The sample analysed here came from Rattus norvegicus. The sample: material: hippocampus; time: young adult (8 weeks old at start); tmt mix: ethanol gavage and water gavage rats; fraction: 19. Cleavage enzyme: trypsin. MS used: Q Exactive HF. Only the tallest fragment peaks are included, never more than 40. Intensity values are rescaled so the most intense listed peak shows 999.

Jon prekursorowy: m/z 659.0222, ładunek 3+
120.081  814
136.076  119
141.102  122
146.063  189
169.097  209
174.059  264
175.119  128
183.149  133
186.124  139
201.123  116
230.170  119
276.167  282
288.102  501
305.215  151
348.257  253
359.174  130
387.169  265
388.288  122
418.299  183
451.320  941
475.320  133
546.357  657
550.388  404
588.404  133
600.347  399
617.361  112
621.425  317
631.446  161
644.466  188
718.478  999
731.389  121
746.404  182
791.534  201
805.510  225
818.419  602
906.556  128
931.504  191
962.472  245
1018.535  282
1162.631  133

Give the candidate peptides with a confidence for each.
[Acetyl]-MNVTSLFSFTSPAVK[TMTpro] - very high, 99%

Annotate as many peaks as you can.
120.081 immonium F; 141.102 int. PA-CO; 146.063 a1; 169.097 int. PA; 174.059 b1; 201.123 int. VT; 288.102 b2; 305.215 tag ion; 359.174 a3; 387.169 b3; 451.320 y1; 550.388 y2; 621.425 y3; 718.478 y4; 805.510 y5; 906.556 y6

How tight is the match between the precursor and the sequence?
The calculated m/z equals 659.0225; accordingly, the error equals -0.5 ppm.

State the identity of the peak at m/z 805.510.
The peak at m/z 805.510 is assigned to y5, which represents the last 5 residues (SPAVK), charge 1+.

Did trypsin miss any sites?
Zero.

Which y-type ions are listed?
y1, y2, y3, y4, y5 and y6.